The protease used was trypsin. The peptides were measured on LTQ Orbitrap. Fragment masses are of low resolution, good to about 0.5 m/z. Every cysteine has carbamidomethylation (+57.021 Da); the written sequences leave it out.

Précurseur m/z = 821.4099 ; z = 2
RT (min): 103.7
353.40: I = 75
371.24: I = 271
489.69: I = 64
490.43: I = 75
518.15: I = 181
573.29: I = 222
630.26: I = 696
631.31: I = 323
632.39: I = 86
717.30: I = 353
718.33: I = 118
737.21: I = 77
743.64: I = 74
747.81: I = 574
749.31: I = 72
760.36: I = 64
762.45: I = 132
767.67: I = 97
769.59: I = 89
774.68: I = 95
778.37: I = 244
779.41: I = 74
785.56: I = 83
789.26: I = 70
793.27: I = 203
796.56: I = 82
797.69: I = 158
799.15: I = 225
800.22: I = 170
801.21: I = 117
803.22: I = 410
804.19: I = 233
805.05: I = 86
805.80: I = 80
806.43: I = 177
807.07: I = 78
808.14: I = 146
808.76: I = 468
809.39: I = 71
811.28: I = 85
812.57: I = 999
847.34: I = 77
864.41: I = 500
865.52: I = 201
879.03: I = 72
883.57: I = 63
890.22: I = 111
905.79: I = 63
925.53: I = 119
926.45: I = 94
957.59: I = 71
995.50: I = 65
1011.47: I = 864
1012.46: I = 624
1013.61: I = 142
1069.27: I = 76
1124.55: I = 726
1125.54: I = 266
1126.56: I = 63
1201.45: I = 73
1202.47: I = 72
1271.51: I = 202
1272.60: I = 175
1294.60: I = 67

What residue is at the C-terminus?
K (lysine).

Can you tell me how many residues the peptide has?
15 amino acid residues.

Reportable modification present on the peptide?
None to report.

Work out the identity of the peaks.
573.29 -> y6; 630.26 -> y7; 717.30 -> y8; 864.41 -> y9; 1011.47 -> y10; 1124.55 -> y11; 1271.51 -> y12; 371.24 -> b3; 518.15 -> b4; 778.37 -> b6; 925.53 -> b7; 1294.60 -> b11; 847.34 -> y9-NH3; 760.36 -> b6-H2O; 812.57 -> p-H2O++; 718.33 -> y8 M+1; 779.41 -> b6 M+1; 865.52 -> y9 M+1; 1125.54 -> y11 M+1; 1272.60 -> y12 M+1

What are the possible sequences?
CPLFIFFSGPQGSGK
Certainty: 0.99
Lower-ranked matches: nothing close

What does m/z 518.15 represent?
m/z 518.15 represents b4, namely the first 4 residues (CPLF), charge 1+.

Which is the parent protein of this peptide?
Probable ATP-dependent kinase TDA10 (TDA10, P42938), residues 30 to 44.

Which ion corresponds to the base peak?
The peak at m/z 812.57 belongs to p-H2O++, i.e. the whole peptide after loss of water.

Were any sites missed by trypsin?
Zero missed sites.